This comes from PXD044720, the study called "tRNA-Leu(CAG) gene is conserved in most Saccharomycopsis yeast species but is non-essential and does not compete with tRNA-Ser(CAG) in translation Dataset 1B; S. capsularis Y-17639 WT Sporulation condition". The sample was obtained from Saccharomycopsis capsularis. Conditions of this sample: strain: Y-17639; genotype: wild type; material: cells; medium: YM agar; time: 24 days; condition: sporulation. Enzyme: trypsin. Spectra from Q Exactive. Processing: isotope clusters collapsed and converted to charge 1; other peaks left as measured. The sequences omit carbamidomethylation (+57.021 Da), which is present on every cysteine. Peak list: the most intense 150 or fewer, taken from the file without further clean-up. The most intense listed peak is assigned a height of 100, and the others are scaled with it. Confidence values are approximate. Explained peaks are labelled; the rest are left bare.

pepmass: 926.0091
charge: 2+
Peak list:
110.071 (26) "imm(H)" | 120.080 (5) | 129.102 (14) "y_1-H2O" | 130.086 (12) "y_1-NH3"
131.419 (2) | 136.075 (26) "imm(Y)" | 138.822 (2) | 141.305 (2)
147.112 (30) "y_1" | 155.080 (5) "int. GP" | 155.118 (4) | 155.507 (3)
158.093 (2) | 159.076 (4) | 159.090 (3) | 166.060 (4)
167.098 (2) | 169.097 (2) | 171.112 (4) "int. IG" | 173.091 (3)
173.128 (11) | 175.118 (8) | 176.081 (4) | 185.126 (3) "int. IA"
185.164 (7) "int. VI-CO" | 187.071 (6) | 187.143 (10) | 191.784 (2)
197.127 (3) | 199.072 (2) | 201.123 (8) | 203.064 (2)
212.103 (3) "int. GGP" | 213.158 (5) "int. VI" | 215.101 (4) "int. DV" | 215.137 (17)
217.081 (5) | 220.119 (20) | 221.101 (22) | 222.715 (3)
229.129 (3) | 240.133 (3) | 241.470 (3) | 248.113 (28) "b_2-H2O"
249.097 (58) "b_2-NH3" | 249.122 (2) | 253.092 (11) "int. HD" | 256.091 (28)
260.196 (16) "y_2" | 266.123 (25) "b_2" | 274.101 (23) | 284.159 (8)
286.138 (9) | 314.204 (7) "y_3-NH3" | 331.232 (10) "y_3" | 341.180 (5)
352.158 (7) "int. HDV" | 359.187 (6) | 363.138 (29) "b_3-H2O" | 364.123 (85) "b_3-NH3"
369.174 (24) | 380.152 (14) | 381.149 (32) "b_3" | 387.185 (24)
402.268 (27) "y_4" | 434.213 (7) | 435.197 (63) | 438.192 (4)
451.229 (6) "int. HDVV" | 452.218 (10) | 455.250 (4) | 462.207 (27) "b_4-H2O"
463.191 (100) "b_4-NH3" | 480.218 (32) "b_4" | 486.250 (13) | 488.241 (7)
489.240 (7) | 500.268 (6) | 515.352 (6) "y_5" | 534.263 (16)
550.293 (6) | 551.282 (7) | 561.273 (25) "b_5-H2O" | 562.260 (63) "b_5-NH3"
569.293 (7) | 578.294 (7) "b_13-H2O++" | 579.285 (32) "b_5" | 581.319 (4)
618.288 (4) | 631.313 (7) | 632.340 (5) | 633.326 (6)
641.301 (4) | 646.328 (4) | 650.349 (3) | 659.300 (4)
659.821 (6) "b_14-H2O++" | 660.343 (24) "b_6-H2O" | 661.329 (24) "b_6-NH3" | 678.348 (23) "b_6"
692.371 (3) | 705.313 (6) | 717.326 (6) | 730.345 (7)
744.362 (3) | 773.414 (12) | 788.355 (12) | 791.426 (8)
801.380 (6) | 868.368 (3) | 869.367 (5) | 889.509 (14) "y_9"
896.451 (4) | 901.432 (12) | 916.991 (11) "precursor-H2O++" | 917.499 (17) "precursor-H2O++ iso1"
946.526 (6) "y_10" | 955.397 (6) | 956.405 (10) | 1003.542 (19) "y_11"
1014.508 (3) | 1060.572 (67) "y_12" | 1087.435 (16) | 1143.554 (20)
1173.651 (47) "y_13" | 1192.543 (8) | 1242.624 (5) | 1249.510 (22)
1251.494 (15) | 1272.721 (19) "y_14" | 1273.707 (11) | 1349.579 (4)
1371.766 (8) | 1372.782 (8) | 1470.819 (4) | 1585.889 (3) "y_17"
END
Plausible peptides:
1) QHDVVVIGGGPGGYIAAIK | 99%
Mass error: -0.7 ppm
Stretches of unproven order: Q1-H2, P11-Y14